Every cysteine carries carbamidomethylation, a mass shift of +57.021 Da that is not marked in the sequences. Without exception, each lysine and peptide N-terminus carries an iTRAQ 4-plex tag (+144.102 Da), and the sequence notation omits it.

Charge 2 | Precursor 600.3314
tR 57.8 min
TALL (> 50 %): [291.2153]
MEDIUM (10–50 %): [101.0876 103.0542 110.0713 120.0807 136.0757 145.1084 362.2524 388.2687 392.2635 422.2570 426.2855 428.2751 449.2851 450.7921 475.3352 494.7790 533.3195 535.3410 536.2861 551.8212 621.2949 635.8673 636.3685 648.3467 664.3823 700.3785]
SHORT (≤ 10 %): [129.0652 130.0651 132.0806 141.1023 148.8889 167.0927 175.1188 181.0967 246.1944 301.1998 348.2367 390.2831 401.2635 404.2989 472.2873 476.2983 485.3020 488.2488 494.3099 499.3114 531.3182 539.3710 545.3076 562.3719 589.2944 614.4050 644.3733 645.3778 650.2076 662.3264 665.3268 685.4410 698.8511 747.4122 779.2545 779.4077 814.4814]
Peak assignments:
136.0757 Imm-Y
145.1084 whole tag
291.2153 y1
422.2570 y2
535.3410 y3
536.2861 b3
664.3823 y4
665.3268 b4
779.4077 y5
Possible identities:
1. YLDELMK [confident, 99%]
Mods: only the fixed ones; Molecular formula: C49[13C]6H90N10[15N]2O15S; Calculated mass: 1198.6511 Da; Share of listed intensity explained: 28%; Bonds covered: 5 of 6; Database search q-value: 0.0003; Protein match: Ras GTPase-activating-like protein IQGAP1 (IQGAP1, P46940); Residues: 497-503; Measured neutral mass: 1198.648 Da; Residues the ladder does not order: Y1-L2

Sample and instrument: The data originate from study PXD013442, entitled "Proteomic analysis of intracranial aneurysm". The sample analysed here came from Homo sapiens. Pooled tissue disrupted in liquid nitrogen, lysed in 0.5% SDS/100 mM TEAB, BCA assay; serum pooled and depleted with MARS-14 column; iTRAQ labelling; LC-MS/MS on LTQ Orbitrap. Conditions of this sample: material: brain vessel tissue; groups in itraq mix: control and three intracranial aneurysm subgroups (pooled). The protease here was trypsin. Note that the data were acquired on LTQ Orbitrap with HCD fragmentation.